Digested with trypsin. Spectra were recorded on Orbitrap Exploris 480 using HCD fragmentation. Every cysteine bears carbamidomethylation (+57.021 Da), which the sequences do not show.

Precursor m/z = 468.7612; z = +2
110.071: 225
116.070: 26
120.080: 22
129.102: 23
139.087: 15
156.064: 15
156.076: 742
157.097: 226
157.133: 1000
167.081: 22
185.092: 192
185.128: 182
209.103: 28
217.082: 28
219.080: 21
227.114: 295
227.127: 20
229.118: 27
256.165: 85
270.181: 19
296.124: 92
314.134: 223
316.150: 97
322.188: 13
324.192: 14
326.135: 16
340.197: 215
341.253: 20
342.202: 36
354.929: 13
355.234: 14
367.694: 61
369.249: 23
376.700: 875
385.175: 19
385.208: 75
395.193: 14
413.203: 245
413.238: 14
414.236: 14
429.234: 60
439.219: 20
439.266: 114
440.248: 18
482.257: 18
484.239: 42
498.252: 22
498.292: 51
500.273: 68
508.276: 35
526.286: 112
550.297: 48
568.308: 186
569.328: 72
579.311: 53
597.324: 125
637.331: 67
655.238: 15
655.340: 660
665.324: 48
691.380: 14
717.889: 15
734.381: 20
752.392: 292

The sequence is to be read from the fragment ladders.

Since the precursor at m/z 468.7612 has charge 2+, its neutral mass is 935.508 Da.

y series read C-terminus first; origin at water plus a proton (19.018):
y1 156.076: +137.058 = H
y2 227.114: +71.038 = A
y3 340.197: +113.083 = L/I
y4 439.266: +99.069 = V
y5 568.308: +129.042 = E
y6 655.340: +87.032 = S
y7 752.392: +97.052 = P
Interval from the last y ion to the full peptide (MH+): 184.12 = tentatively A + L/I, order unknown

b ions: N-terminus first, starting mass one proton (1.007):
b2 185.128: +184.121 = tentatively A + L/I, order unknown
b? 498.252: +313.124 = an open gap
b? 597.324: +99.072 = V
Subtract the last b ion from the whole peptide (MH+, less water): 321.18 = an open gap

Combined: [gap 184.121]PSEVLAH. These steps give only the mass of each gap. I and L are not distinguished.

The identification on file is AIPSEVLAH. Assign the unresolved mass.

AI weighs 184.121, for the gap of 184.121.
Total: 935.508 Da calculated, 935.508 Da from the precursor.

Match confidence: very high, 99%
Peak assignments:
| m/z | ion |
|---|---|
| 156.076 | y_1 |
| 227.114 | y_2 |
| 340.197 | y_3 |
| 439.266 | y_4 |
| 568.308 | y_5 |
| 655.340 | y_6 |
| 752.392 | y_7 |
| 376.700 | y_7++ |
| 185.128 | b_2 |
| 498.252 | b_5 |
| 597.324 | b_6 |
| 209.103 | y_2-H2O |
| 322.188 | y_3-H2O |
| 550.297 | y_5-H2O |
| 637.331 | y_6-H2O |
| 734.381 | y_7-H2O |
| 367.694 | y_7-H2O++ |
| 579.311 | b_6-H2O |
| 157.133 | a_2 |
| 569.328 | a_6 |
| 157.097 | int. PS-CO |
| 167.081 | int. PS-H2O |
| 185.092 | int. PS |
| 217.082 | int. SE |
| 229.118 | int. EV |
| 296.124 | int. PSE-H2O |
| 314.134 | int. PSE |
| 316.150 | int. SEV |
| 324.192 | int. EVL-H2O |
| 342.202 | int. EVL |
| 413.203 | int. PSEV |
| 413.238 | int. EVLA |
| 429.234 | int. SEVL |
| 526.286 | int. PSEVL |
| 110.071 | H immonium |